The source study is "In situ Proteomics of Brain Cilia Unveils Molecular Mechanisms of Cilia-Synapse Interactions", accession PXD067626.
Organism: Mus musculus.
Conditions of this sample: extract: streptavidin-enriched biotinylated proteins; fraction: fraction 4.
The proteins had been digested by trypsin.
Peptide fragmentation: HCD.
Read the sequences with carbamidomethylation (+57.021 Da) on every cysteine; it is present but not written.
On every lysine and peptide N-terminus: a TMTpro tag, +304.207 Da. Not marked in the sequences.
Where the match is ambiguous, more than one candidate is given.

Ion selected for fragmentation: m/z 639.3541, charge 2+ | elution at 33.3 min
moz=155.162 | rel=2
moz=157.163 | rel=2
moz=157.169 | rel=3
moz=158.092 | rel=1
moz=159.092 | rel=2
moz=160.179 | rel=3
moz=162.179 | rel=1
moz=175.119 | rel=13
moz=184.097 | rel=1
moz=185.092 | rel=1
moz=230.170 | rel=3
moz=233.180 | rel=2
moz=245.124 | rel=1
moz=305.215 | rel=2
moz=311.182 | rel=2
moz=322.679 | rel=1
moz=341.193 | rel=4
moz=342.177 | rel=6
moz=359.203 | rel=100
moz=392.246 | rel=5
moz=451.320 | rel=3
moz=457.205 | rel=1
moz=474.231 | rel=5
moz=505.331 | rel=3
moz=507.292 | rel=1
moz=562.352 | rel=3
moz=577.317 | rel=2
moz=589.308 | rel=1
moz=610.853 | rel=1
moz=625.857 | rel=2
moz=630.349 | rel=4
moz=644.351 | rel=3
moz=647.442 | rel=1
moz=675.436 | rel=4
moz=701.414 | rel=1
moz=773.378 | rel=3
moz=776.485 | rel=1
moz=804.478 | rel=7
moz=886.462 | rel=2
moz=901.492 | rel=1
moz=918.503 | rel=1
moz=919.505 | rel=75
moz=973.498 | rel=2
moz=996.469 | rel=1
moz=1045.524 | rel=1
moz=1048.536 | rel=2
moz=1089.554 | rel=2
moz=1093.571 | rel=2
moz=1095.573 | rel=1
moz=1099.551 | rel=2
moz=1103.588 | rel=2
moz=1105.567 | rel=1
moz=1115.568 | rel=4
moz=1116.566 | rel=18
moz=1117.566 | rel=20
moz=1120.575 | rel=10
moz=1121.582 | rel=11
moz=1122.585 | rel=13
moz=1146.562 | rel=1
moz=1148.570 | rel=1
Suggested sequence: SLGLEDPSR
Estimated confidence: very strong
Share of listed intensity explained: 66%; Bonds covered: 7 of 8; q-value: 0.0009; Protein's organism: Mus musculus; Stretches of unproven order: P7-S8
What each peak is: y3 (359.20), b6 (919.51), y1 (175.12), b5 (804.48), y3-17 (342.18), b1 (392.25), y4 (474.23), y3-18 (341.19), parent-18^2 (630.35), b4 (675.44), b3 (562.35), b2 (505.33), y7 (773.38), intact tag (305.22), y8 (886.46), b8 (1103.59), b6-18 (901.49), y2-17 (245.12), a5 (776.49), y4-17 (457.21), a4 (647.44), y1-17 (158.09), internal-PS (185.09)